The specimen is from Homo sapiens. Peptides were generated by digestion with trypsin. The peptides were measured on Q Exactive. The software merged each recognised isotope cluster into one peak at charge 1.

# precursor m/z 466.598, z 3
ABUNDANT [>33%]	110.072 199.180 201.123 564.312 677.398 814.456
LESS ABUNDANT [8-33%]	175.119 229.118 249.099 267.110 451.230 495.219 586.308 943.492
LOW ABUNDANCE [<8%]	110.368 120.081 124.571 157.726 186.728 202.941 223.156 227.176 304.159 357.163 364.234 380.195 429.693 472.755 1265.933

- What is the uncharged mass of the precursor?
  1396.772 Da, from (m/z − 1.00728) × 3.

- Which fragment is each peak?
    110.072 imm H
  120.081 imm F
  175.119 y1
  199.180 a2
  201.123 int(ID-28)
  227.176 b2
  229.118 int(ID)
  249.099 int(EH-18)
  267.110 int(EH)
  304.159 y2
  364.234 int(HLL)
  380.195 int(LEH)
  451.230 y3
  495.219 int(DLEH)
  564.312 y4
  586.308 y9^2
  677.398 y5
  814.456 y6
  943.492 y7

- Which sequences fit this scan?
  LIDLEHLLFER (99%)

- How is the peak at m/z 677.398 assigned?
  m/z: 677.398 | Ion: y5 | Description: the last 5 residues (LLFER), charge 1+

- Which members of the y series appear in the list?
  y1, y2, y3, y4, y5, y6, y7 and y9.

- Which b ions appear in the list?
  b2.